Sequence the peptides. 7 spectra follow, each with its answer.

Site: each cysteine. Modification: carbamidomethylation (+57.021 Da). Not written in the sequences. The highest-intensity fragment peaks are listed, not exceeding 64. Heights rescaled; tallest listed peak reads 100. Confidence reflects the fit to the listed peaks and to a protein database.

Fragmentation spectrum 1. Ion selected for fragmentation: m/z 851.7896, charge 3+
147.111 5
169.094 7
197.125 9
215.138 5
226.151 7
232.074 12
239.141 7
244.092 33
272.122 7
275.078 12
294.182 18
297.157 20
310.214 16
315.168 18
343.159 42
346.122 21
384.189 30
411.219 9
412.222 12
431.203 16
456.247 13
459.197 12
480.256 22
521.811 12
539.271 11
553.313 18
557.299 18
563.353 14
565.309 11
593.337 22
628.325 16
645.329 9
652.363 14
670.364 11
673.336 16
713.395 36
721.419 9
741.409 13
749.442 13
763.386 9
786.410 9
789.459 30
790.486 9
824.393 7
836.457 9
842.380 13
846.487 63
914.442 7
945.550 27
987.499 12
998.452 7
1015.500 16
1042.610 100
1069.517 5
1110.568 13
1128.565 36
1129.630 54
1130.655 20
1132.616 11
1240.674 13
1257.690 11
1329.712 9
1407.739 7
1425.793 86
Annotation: 147.111 y1 | 215.138 int IT | 232.074 int AC | 244.092 b3 | 272.122 int GDV | 275.078 int CN | 294.182 y2 | 297.157 int PAQ | 310.214 int PVL | 343.159 b4 | 384.189 int PAQS | 456.247 b5 | 459.197 int LACN | 480.256 y3 | 521.811 y9^2+ | 539.271 b6-H2O | 557.299 b6 | 563.353 int PVGPVL | 593.337 y4 | 652.363 b7-H2O | 670.364 b7 | 713.395 y13^2+ | 741.409 b8 | 789.459 y6 | 846.487 y7 | 945.550 y8 | 998.452 b10-NH3 | 1015.500 b10 | 1042.610 y9 | 1110.568 b11-H2O | 1128.565 b11 | 1129.630 y10 | 1240.674 y11-NH3 | 1257.690 y11 | 1425.793 y13
Putative IDs: {"AGDVITLACNIPAQSPVGPVLWFK": "99%"}
Mods: only the fixed ones
Calculated monoisotopic mass: 2552.3461 Da
Precursor error: +0.3 ppm
Order taken from the database: A1-D3, C9-N10, P12-A13, P19-V20

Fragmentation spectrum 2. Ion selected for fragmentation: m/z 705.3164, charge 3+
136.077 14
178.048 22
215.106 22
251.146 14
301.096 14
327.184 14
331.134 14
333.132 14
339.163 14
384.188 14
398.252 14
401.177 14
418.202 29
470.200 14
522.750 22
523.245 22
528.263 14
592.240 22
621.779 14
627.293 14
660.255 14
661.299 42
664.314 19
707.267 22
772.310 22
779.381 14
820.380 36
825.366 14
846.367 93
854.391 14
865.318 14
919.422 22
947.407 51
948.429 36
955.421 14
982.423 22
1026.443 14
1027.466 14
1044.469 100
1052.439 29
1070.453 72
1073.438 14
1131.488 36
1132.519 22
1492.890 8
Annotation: 136.077 imm Y | 301.096 b3-CH4SO | 384.188 int PTGQ | 401.177 y3-NH3 | 418.202 y3 | 661.299 y5 | 772.310 y6-NH3 | 820.380 b7 | 846.367 y7 | 947.407 y8 | 955.421 y16^2+ | 1026.443 y9-H2O | 1044.469 y9 | 1052.439 b9-H2O | 1070.453 b9 | 1131.488 y10
Putative IDs: {"GM[+15.9949]CKVDLYSPTGQQDQDR": "90%"}
Mods: oxidation on M2
Calculated monoisotopic mass: 2112.9205 Da
Precursor error: +3.3 ppm
Order taken from the database: G1-M2, C3-L7, G12-Q13, Q14-D15, Q16-R18

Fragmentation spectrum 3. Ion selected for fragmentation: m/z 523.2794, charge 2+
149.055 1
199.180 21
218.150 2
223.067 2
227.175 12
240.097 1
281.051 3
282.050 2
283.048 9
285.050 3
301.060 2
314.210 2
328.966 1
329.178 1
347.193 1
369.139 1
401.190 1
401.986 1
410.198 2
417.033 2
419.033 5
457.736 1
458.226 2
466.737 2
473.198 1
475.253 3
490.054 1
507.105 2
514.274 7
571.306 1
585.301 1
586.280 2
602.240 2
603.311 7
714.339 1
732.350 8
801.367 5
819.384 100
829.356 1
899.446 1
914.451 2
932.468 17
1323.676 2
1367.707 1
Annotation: 199.180 a2 | 218.150 y2 | 227.175 b2 | 314.210 b3 | 329.178 y3-H2O | 347.193 y3 | 401.190 y7-H2O^2+ | 410.198 y7^2+ | 457.736 y8-H2O^2+ | 458.226 y4-NH3 | 466.737 y8^2+ | 473.198 int SEQQ | 475.253 y4 | 514.274 precursor-H2O^2+ | 571.306 b5 | 585.301 y5-H2O | 586.280 y5-NH3 | 603.311 y5 | 714.339 y6-H2O | 732.350 y6 | 801.367 y7-H2O | 819.384 y7 | 899.446 b8 | 914.451 y8-H2O | 932.468 y8
Putative IDs: {"LLSEQQEAK": "99%"}
Mods: none
Calculated monoisotopic mass: 1044.5451 Da
Precursor error: -0.9 ppm
Order taken from the database: none

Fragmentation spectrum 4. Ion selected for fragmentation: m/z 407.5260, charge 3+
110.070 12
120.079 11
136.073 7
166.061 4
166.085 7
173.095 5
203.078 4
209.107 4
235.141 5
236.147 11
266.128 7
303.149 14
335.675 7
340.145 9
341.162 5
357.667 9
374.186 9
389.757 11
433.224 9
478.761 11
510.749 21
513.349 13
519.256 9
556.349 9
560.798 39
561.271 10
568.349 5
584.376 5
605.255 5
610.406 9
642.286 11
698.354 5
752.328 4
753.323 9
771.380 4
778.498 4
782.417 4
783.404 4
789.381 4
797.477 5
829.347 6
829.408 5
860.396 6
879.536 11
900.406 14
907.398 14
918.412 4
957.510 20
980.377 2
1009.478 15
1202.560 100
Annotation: 110.070 imm H | 120.079 imm F | 166.085 y1 | 173.095 a2 | 303.149 y2 | 340.145 int HMA | 374.186 y3 | 433.224 b4-H2O | 510.749 y8^2+ | 561.271 b5-H2O | 642.286 y5 | 698.354 b6-H2O | 753.323 y6-NH3 | 900.406 b8-H2O | 907.398 y7 | 918.412 b8
Putative IDs: {"EAIHQHMAHF": "99%"}
Mods: none
Calculated monoisotopic mass: 1219.5557 Da
Precursor error: +0.4 ppm
Order taken from the database: E1-A2, H4-Q5, H6-M7

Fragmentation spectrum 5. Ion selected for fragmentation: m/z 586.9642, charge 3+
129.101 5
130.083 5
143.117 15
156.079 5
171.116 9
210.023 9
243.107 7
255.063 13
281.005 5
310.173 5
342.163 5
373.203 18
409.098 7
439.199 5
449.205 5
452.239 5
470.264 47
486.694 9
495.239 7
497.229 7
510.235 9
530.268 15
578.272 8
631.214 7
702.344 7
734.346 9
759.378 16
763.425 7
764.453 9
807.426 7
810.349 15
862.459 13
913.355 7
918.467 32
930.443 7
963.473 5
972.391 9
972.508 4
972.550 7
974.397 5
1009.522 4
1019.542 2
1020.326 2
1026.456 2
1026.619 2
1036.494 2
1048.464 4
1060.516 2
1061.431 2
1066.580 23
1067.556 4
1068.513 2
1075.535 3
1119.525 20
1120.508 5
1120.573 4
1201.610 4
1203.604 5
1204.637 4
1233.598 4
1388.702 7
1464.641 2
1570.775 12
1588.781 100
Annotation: 143.117 a2 | 171.116 b2 | 373.203 y3 | 470.264 y4 | 530.268 y14^3+ | 759.378 y13^2+ | 862.459 y7 | 1009.522 y8 | 1203.604 y10 | 1388.702 y12 | 1570.775 y14-H2O | 1588.781 y14
Putative IDs: {"AVAENAHGFTYKPPEK": "99%"}
Mods: none
Calculated monoisotopic mass: 1757.8737 Da
Precursor error: -1.7 ppm
Order taken from the database: A1-V2, N5-A6, H7-G8, T10-K12, P14-K16

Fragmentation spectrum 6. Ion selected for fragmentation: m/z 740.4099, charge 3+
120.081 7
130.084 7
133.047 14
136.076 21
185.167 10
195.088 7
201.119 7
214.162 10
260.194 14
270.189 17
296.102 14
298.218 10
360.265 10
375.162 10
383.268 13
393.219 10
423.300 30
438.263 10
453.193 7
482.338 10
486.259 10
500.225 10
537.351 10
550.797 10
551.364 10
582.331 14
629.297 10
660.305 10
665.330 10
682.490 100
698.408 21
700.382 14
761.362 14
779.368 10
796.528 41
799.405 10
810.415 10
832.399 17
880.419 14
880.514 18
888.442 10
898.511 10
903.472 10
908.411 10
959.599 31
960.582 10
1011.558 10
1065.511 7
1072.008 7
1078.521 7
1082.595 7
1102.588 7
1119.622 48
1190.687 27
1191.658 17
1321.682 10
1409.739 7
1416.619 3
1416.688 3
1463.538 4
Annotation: 130.084 y1-NH3 | 136.076 imm Y | 185.167 a2 | 260.194 y2 | 383.268 b4 | 423.300 int PILV | 482.338 b5 | 551.364 b6-H2O | 682.490 y6 | 698.408 b7 | 796.528 y7 | 880.514 b9-H2O | 898.511 b9 | 959.599 y8 | 1011.558 b10-H2O | 1082.595 b11-H2O | 1102.588 y9-NH3 | 1119.622 y9 | 1321.682 y11
Putative IDs: {"LVGLVSELSMACYNPILVIK": "90%"}
Mods: only the fixed ones
Calculated monoisotopic mass: 2218.2105 Da
Precursor error: -1.2 ppm
Order taken from the database: L1-L4, S6-E7, L8-S9, M10-A11, P15-V18, I19-K20

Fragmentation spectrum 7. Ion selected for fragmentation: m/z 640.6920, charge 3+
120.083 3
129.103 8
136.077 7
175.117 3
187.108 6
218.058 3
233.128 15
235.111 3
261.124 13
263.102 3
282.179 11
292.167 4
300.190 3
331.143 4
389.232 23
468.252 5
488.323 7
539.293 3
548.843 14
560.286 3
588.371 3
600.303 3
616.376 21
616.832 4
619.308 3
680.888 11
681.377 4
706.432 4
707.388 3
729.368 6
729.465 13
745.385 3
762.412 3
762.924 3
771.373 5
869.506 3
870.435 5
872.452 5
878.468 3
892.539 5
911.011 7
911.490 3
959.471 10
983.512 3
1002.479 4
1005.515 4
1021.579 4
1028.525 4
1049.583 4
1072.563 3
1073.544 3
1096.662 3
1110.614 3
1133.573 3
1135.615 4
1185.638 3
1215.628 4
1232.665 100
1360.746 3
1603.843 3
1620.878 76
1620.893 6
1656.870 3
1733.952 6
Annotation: 136.077 imm Y | 175.117 y1 | 187.108 b2 | 233.128 int PY-CO | 261.124 int PY | 282.179 b3-H2O | 292.167 int YK | 300.190 b3 | 488.323 y4 | 616.376 y5 | 616.832 y10^2+ | 680.888 y11^2+ | 729.465 y6 | 762.412 y12^2+ | 892.539 y7 | 911.011 y15^2+ | 1021.579 y8 | 1028.525 b9 | 1135.615 y9 | 1215.628 y10-NH3 | 1232.665 y10 | 1360.746 y11 | 1603.843 y13-NH3 | 1620.878 y13 | 1733.952 y14
Putative IDs: {"VSIPYKPNEYLQVTLR": "99%"}
Mods: none
Calculated monoisotopic mass: 1919.0516 Da
Precursor error: +1.3 ppm
Order taken from the database: V13-L15

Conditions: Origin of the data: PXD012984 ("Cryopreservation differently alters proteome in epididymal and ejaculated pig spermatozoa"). This one is from Sus scrofa domesticus. Sample conditions: material: spermatozoa. Digestion: trypsin. Instrument for these spectra: TripleTOF 5600.